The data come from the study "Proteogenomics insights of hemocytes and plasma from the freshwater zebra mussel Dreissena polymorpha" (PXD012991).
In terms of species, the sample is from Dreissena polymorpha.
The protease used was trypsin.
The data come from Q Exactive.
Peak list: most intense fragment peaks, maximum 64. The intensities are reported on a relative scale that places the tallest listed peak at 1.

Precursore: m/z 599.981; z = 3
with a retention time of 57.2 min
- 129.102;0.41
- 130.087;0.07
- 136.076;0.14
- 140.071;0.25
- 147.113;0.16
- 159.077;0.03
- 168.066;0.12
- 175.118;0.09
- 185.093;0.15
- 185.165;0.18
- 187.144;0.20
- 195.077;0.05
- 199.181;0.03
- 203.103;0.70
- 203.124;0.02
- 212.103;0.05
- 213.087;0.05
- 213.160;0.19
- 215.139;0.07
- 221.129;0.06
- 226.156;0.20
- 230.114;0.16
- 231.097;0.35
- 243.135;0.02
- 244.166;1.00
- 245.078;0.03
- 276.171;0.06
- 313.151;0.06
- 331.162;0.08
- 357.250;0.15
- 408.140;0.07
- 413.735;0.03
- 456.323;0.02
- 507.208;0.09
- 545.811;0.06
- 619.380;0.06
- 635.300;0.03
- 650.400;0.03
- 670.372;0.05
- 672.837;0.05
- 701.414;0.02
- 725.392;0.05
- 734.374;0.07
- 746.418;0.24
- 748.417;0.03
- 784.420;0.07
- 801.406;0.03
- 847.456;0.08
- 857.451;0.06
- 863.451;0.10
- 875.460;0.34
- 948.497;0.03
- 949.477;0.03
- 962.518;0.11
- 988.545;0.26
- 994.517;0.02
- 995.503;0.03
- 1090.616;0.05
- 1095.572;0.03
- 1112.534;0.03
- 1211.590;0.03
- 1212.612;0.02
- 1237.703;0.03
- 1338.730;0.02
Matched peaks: 244.166 (y2), 203.103 (a2), 129.102 (y1-18), 231.097 (b2), 226.156 (y2-18), 213.160 (internal-VL), 185.165 (internal-VL-28), 147.113 (y1), 230.114 (internal-TQ), 357.250 (y3), 136.076 (imm(Y)), 962.518 (y8), 863.451 (y7), 507.208 (internal-VDEY), 331.162 (internal-TQT), 784.420 (y13^2), 130.087 (y1-17), 408.140 (internal-DEY), 276.171 (internal-FK), 313.151 (internal-TQT-18), 619.380 (y5), 545.811 (y9^2), 213.087 (b2-18), 1090.616 (y9), 212.103 (internal-TQ-18), 725.392 (y12-17^2), 748.417 (y6), 245.078 (internal-DE), 1338.730 (y11), 456.323 (y4)
Putative peptide: TETQTFKVDEYVLPK - confident
PTMs: none; Elemental formula: C82H128N18O27; Theoretical neutral mass: 1796.9196 Da; Explained intensity: 65%; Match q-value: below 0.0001; Source protein: Alpha-2-macroglobulin (DPMN_107739, A0A9D4K7I7); Residues: 232-246; Measured neutral mass: 1796.921 Da